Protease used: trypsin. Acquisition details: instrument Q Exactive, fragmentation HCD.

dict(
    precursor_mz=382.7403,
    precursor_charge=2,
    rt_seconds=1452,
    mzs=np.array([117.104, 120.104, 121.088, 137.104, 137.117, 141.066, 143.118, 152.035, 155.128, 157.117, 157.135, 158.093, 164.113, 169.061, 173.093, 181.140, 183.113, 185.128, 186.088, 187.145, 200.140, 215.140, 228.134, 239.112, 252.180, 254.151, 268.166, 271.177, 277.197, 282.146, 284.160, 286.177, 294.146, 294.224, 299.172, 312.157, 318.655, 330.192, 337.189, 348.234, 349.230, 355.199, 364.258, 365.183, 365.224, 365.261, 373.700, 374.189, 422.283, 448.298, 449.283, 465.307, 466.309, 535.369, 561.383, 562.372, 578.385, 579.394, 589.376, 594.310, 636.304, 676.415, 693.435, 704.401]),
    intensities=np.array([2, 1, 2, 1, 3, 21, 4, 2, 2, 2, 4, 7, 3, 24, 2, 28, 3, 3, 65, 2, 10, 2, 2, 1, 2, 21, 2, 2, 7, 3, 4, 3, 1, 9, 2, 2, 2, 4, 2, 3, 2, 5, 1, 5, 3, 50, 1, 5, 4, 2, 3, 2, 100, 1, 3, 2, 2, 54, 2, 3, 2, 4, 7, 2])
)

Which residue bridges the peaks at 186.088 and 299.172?
A gap of 113.084 fits leucine or isoleucine (L/I), residue mass 113.084.

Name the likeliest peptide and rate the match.
ANITAIR(+6) (very strong)

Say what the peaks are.
181.140 → y(1)
294.224 → y(2)
365.261 → y(3)
466.309 → y(4)
579.394 → y(5)
693.435 → y(6)
186.088 → b(2)
299.172 → b(3)
164.113 → y(1)-NH3
277.197 → y(2)-NH3
348.234 → y(3)-NH3
448.298 → y(4)-H2O
449.283 → y(4)-NH3
561.383 → y(5)-H2O
562.372 → y(5)-NH3
676.415 → y(6)-NH3
169.061 → b(2)-NH3
282.146 → b(3)-NH3
158.093 → a(2)
271.177 → a(3)
157.135 → internal AI-CO
173.093 → internal TA
185.128 → internal AI
187.145 → internal IT-CO
200.140 → internal NI-CO
215.140 → internal IT
228.134 → internal NI
268.166 → internal ITA-H2O
286.177 → internal ITA